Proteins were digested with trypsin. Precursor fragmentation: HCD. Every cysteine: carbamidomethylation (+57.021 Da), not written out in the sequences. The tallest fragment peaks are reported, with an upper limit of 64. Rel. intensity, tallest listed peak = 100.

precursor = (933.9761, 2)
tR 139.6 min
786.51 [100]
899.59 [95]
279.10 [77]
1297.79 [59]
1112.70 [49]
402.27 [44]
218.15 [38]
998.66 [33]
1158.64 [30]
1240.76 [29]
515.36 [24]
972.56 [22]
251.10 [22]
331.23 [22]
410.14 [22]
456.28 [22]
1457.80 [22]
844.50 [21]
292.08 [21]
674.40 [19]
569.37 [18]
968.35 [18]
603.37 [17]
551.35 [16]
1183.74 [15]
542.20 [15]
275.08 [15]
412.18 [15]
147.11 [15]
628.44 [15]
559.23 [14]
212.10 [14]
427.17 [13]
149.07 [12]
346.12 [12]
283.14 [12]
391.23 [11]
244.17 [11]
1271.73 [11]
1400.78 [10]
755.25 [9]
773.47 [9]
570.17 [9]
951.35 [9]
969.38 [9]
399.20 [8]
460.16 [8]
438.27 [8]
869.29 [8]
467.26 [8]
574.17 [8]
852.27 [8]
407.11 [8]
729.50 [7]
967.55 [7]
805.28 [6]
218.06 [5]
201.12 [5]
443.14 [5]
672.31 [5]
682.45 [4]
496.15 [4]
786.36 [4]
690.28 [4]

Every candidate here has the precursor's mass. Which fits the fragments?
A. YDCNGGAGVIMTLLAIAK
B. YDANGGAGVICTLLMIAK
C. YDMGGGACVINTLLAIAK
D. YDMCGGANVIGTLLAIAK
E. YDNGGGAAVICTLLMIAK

Option D, YDMCGGANVIGTLLAIAK. The b and y ion matches total 8 for A, 4 for B, 11 for C, 20 for D and 4 for E.

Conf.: very high, 99%
Explained peaks:
y1: 147.11
y2-17: 201.12
internal-CG: 218.06
y2: 218.15
a2: 251.10
internal-CGG: 275.08
b2: 279.10
internal-MC: 292.08
y3: 331.23
internal-CGGA: 346.12
y4: 402.27
internal-DMC: 407.11
b3: 410.14
y5: 515.36
b4: 570.17
y6: 628.44
b7: 755.25
y8: 786.51
b8: 869.29
y9: 899.59
b9: 968.35
y10: 998.66
y11: 1112.70
y12: 1183.74
y13: 1240.76
y14: 1297.79
y15: 1457.80
Likely interfering peptide: ALPNAELWQAVAPFLAR, charge 2, m/z 934.02; its peaks: b5 467.26, y6 674.40, y7 773.47, y8 844.50, y9 972.56, y10 1158.64, y11 1271.73, y12 1400.78